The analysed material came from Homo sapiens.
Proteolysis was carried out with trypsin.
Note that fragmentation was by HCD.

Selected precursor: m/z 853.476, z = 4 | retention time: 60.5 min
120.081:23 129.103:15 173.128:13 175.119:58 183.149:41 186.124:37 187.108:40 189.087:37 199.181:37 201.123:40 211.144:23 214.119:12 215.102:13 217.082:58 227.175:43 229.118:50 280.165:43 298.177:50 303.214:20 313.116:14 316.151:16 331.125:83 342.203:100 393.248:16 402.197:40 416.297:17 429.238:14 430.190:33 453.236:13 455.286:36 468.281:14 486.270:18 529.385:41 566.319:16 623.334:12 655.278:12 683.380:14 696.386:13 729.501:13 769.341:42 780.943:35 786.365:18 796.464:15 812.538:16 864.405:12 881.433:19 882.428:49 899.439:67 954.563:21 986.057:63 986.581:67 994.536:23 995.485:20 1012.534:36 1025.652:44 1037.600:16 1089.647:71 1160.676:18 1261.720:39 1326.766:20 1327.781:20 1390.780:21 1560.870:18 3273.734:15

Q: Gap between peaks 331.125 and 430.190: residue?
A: A residue mass of 99.068, that of valine (V), matches the observed gap of 99.065.

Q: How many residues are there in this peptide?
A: The peptide is 32 residues long.

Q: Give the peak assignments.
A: [(175.119, "y1+"), (303.214, "y2+"), (416.297, "y3+"), (529.385, "y4+"), (729.501, "y6+"), (1089.647, "y10+"), (1160.676, "y11+"), (1261.720, "y12+"), (1390.780, "y13+"), (1560.870, "y15+"), (780.943, "y15++"), (986.057, "y19++"), (217.082, "b2+"), (331.125, "b3+"), (430.190, "b4+"), (786.365, "b7+"), (899.439, "b8+"), (1012.534, "b9+"), (812.538, "y7-CH4SO+"), (1025.652, "y10-CH4SO+"), (1326.766, "y13-CH4SO+"), (313.116, "b3-H2O+"), (655.278, "b6-H2O+"), (769.341, "b7-NH3+"), (881.433, "b8-H2O+"), (882.428, "b8-NH3+"), (994.536, "b9-H2O+"), (995.485, "b9-NH3+"), (189.087, "a2+"), (402.197, "a4+"), (173.128, "VT-CO internal"), (183.149, "PL-CO internal"), (186.124, "NV-CO internal"), (187.108, "DV-CO internal"), (199.181, "LL-CO internal"), (201.123, "VT internal"), (211.144, "PL internal"), (214.119, "NV internal"), (215.102, "DV internal"), (227.175, "LL internal"), (229.118, "DL internal"), (280.165, "VTP-H2O internal"), (298.177, "VTP internal"), (316.151, "DVT internal"), (342.203, "DLL internal"), (455.286, "DLLL internal"), (468.281, "PLSLG internal")]

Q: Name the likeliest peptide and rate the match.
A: SENVQDLLLLDVTPLSLGIETAGGVM(ox)TVLIKR, very strong

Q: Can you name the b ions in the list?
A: b2, b3, b4, b7, b8 and b9.

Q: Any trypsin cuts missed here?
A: Yes, 1: after K31.

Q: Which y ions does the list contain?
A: y1, y2, y3, y4, y6, y10, y11, y12, y13, y15 and y19.

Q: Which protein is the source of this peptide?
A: Heat shock cognate 71 kDa protein (HSPA8, P11142), residues 385 to 416.